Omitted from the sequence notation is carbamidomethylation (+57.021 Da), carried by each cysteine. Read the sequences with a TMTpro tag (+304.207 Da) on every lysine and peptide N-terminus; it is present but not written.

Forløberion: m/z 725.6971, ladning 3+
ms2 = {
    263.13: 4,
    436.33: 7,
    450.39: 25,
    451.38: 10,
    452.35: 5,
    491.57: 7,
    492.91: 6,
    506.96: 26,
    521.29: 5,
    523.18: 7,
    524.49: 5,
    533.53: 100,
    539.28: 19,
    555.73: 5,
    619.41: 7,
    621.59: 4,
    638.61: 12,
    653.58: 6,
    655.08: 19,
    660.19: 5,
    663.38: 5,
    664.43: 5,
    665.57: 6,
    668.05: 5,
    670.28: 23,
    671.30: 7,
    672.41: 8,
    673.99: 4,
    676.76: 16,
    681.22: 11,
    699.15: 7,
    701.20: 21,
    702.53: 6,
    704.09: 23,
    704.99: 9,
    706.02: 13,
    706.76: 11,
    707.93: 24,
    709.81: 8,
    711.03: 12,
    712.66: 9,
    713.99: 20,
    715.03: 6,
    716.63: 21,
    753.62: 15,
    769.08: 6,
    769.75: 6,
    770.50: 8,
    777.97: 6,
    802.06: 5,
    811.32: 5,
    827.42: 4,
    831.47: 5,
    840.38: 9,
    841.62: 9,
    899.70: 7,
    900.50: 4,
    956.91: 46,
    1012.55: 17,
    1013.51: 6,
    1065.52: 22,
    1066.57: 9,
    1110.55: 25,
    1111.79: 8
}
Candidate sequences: {"FSPPS(+79.97)PLPQAVFSSSSR": "very likely", "FS(+79.97)PPSPLPQAVFSSSSR": "long shot"}
Positional isomers that this scan does not fully resolve.
Modifications: phosphorylation on S5; Chemical formula: C89[13C]7H149N22[15N]2O31P; Calculated monoisotopic mass: 2174.0734 Da; Cleavages seen: 8 of 16; Residues whose order the peaks leave open: F1-S2, P3-S5, P6-L7, P8-Q9, S14-R17
Labelled peaks (best match): 436.33 is y4, 521.29 is b2-H2O, 523.18 is y5, 533.53 is y10++, 539.28 is b2, 638.61 is y12++, 655.08 is b10-H3PO4++, 670.28 is y6, 671.30 is y6 isotope, 704.09 is b10++, 753.62 is b11++, 777.97 is b12-H3PO4++, 840.38 is y8, 1012.55 is b7-H3PO4, 1013.51 is b7-H3PO4 isotope, 1065.52 is y10, 1066.57 is y10 isotope, 1110.55 is b7

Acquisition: The analysed material came from Mus musculus. Urea lysis, reduction/alkylation, Lys-C/trypsin digestion, TMT16plex (heart, kidney) or TMT11plex (liver) labelling with pooled reference channel, Fe-NTA phosphopeptide enrichment; nanoLC on Orbitrap Eclipse/Lumos, SPS-MS3, FAIMS. Conditions of this sample: strain: Collaborative Cross strains (mixed in multiplex); material: kidney; treatment: fasted 6 hours; extract: Fe-NTA phosphopeptide enrichment; multiplexed samples: male and female mice of 58 Collaborative Cross strains plus pooled reference. The protease here was trypsin. Fragmented by CID. Fragment masses are of low resolution, good to about 0.5 m/z.